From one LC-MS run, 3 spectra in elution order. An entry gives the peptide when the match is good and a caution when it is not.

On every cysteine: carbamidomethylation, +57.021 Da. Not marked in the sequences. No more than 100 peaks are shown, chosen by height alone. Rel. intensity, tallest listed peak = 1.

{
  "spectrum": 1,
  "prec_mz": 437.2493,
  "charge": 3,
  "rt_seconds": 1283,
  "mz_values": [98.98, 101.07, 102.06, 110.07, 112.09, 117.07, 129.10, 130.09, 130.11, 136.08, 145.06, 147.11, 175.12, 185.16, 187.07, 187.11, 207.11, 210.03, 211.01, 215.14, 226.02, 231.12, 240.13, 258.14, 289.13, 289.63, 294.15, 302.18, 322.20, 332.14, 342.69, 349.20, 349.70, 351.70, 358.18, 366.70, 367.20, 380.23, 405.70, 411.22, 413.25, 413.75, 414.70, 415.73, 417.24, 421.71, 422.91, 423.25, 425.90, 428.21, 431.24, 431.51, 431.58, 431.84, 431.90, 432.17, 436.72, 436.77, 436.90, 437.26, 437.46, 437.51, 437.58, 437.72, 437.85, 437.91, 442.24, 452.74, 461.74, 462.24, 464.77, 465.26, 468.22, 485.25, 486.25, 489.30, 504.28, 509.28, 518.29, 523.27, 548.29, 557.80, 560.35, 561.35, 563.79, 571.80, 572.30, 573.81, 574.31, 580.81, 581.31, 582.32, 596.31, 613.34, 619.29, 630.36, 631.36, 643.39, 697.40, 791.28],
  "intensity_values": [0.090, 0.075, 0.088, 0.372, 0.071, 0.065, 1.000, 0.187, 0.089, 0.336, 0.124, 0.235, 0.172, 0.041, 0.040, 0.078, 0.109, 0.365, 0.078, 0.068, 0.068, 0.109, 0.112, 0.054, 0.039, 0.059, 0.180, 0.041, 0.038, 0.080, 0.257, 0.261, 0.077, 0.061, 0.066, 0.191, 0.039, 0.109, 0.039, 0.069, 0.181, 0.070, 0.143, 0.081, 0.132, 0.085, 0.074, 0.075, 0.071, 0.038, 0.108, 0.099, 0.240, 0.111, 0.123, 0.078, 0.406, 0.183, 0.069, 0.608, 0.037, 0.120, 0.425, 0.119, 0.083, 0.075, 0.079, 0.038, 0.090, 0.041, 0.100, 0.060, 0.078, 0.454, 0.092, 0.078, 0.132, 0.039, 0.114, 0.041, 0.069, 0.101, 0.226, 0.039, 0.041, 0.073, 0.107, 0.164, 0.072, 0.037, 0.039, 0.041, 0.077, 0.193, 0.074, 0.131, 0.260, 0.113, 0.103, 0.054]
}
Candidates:
* (+43.01)-RLGDKHATLQK [fair]
Explained peaks: 147.11 y1; 489.30 y4; 560.35 y5; 697.40 y6; 349.20 y6(2+); 413.25 y7(2+); 485.25 b4; 613.34 b5; 411.22 b7(2+); 461.74 b8(2+); 518.29 b9(2+); 582.32 b10(2+); 129.10 y1-18; 130.09 y1-17; 258.14 y2-17; 468.22 b4-17; 366.70 b6-18(2+); 452.74 b8-18(2+); 509.28 b9-18(2+); 573.81 b10-17(2+); 431.58 parent-17(3+); 101.07 Q immonium; 110.07 H immonium; 112.09 R-17 immonium; 130.11 y1-18 M+1; 349.70 y6(2+) M+1; 367.20 b6-18(2+) M+1; 413.75 y7(2+) M+1; 462.24 b8(2+) M+1; 486.25 b4 M+1; 561.35 y5 M+1; 574.31 b10-17(2+) M+1

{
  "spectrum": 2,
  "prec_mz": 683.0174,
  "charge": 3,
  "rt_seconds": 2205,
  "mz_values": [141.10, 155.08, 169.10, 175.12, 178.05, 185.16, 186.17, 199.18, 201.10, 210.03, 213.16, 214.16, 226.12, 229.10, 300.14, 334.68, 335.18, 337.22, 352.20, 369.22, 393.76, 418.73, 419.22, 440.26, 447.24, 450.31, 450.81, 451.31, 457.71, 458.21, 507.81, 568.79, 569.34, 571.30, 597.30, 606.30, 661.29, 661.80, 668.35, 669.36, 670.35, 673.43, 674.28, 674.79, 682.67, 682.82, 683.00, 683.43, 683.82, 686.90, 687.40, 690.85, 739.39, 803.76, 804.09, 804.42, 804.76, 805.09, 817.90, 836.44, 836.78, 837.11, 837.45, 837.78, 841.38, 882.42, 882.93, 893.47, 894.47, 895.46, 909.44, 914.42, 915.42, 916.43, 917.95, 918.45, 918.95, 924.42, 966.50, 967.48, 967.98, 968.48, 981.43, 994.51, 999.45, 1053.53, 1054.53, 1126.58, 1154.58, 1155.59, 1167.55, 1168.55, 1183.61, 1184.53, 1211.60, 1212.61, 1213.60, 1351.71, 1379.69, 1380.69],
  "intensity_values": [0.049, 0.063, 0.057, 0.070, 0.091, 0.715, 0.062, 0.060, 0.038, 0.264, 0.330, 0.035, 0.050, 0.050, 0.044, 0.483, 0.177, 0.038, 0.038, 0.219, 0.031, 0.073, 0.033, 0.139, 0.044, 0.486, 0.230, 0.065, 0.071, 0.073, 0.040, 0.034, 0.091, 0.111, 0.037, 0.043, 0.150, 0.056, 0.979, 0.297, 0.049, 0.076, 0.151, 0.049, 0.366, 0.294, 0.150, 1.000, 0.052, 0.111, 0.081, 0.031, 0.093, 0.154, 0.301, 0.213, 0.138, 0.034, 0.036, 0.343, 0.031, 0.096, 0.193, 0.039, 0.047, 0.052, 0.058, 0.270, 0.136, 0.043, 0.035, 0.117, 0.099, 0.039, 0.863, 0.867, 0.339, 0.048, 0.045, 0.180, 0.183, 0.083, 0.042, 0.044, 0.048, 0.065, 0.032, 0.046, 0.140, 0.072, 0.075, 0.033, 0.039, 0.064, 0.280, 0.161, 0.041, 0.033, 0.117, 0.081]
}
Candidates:
* IVAERPGT(+27.99)NSTGPAPMAPPR [fair]
* IVAERPGTNS(+27.99)TGPAPMAPPR [speculative]
Organism: Homo sapiens
Explained peaks for the first candidate: 175.12 y1; 369.22 y3; 440.26 y4; 571.30 y5; 668.35 y6; 334.68 y6(2+); 739.39 y7; 836.44 y8; 418.73 y8(2+); 893.47 y9; 447.24 y9(2+); 994.51 y10; 817.90 y16(2+); 882.42 y17(2+); 917.95 y18(2+); 967.48 y19(2+); 213.16 b2; 569.34 b5; 966.50 b9; 1053.53 b10; 1154.58 b11; 1211.60 b12; 606.30 b12(2+); 1379.69 b14; 352.20 y3-17; 909.44 y18-17(2+); 568.79 b11-18(2+); 597.30 b12-18(2+); 185.16 a2; 1126.58 a11; 141.10 internal PA-28; 155.08 internal PG; 169.10 internal PA; 201.10 internal PM-28; 226.12 internal GPA; 229.10 internal PM; 300.14 internal APM; 186.17 a2 M+1; 214.16 b2 M+1; 335.18 y6(2+) M+1; 419.22 y8(2+) M+1; 669.36 y6 M+1; 670.35 y6 M+2; 837.45 y8 M+1; 882.93 y17(2+) M+1; 894.47 y9 M+1; 895.46 y9 M+2; 918.45 y18(2+) M+1; 918.95 y18(2+) M+2; 967.98 y19(2+) M+1; 968.48 y19(2+) M+2; 1054.53 b10 M+1; 1155.59 b11 M+1; 1212.61 b12 M+1; 1213.60 b12 M+2; 1380.69 b14 M+1

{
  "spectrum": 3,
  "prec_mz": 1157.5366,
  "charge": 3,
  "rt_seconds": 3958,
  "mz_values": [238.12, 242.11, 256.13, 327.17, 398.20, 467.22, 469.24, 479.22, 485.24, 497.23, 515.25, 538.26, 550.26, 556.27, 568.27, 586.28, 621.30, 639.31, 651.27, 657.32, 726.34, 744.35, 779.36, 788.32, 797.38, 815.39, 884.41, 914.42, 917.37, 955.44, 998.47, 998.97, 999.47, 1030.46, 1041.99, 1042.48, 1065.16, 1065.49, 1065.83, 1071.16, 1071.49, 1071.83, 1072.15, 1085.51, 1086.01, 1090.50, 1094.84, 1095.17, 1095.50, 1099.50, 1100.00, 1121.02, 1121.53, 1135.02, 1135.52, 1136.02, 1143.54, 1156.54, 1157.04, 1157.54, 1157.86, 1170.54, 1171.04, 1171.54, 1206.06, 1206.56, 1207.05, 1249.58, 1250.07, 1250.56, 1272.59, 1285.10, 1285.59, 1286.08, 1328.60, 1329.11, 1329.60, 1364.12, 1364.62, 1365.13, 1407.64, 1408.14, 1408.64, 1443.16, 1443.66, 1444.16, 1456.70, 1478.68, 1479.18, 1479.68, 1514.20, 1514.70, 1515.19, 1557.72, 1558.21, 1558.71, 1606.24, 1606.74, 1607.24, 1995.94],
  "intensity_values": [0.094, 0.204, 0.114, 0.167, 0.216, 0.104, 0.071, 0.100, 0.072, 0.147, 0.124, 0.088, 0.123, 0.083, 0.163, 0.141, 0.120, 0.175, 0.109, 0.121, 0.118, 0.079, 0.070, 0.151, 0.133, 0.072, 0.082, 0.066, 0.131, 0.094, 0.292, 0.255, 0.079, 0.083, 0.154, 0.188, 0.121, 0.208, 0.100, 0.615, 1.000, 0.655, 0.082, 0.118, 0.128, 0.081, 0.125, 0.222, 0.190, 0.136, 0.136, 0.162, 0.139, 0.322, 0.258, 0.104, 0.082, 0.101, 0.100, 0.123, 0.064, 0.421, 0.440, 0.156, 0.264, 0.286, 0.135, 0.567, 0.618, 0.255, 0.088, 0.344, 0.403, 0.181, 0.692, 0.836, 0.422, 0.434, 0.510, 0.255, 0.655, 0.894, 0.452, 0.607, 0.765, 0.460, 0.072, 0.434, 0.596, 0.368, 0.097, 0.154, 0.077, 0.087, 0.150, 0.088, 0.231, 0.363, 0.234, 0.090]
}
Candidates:
* STAPSAAASASASAAAS(+27.99)SPAGGGAEALELLEHCGVCR [fair]
Explained peaks: 651.27 y5; 788.32 y6; 917.37 y7; 1030.46 y8; 1143.54 y9; 1272.59 y10; 1456.70 y12; 914.42 y17(2+); 1995.94 y19; 998.47 y19(2+); 1041.99 y20(2+); 1099.50 y21(2+); 1135.02 y22(2+); 1170.54 y23(2+); 1206.06 y24(2+); 1249.58 y25(2+); 1285.10 y26(2+); 1328.60 y27(2+); 1364.12 y28(2+); 1407.64 y29(2+); 1443.16 y30(2+); 1478.68 y31(2+); 1514.20 y32(2+); 1557.72 y33(2+); 1606.24 y34(2+); 1071.16 y34(3+); 1094.84 y35(3+); 515.25 b6; 586.28 b7; 657.32 b8; 744.35 b9; 815.39 b10; 1090.50 y21-18(2+); 242.11 b3-18; 497.23 b6-18; 568.27 b7-18; 639.31 b8-18; 726.34 b9-18; 797.38 b10-18; 884.41 b11-18; 955.44 b12-18; 1157.54 parent(3+); 238.12 internal APS-18; 256.13 internal APS; 327.17 internal APSA; 398.20 internal PSAAA; 485.24 internal PSAAAS; 998.97 y19(2+) M+1; 999.47 y19(2+) M+2; 1042.48 y20(2+) M+1; 1071.49 y34(3+) M+1; 1071.83 y34(3+) M+2; 1072.15 y34(3+) M+3; 1095.17 y35(3+) M+1; 1095.50 y35(3+) M+2; 1100.00 y21(2+) M+1; 1135.52 y22(2+) M+1; 1136.02 y22(2+) M+2; 1171.04 y23(2+) M+1; 1171.54 y23(2+) M+2; 1206.56 y24(2+) M+1; 1207.05 y24(2+) M+2; 1250.07 y25(2+) M+1; 1329.11 y27(2+) M+1; 1329.60 y27(2+) M+2; 1364.62 y28(2+) M+1; 1365.13 y28(2+) M+2; 1408.14 y29(2+) M+1; 1408.64 y29(2+) M+2; 1443.66 y30(2+) M+1; 1444.16 y30(2+) M+2; 1479.18 y31(2+) M+1; 1479.68 y31(2+) M+2; 1514.70 y32(2+) M+1; 1515.19 y32(2+) M+2; 1558.21 y33(2+) M+1; 1558.71 y33(2+) M+2; 1606.74 y34(2+) M+1; 1607.24 y34(2+) M+2

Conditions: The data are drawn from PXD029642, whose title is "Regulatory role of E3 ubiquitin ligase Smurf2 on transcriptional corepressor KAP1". Sample from Homo sapiens. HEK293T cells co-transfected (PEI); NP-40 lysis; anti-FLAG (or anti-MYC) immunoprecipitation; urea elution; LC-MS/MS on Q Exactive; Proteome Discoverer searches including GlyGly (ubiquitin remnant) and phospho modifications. Sample details: strain: HEK293T; material: cells; genotype: FLAG-KAP1 overexpression. Protein cleavage by trypsin. Run on Q Exactive, fragmented with HCD.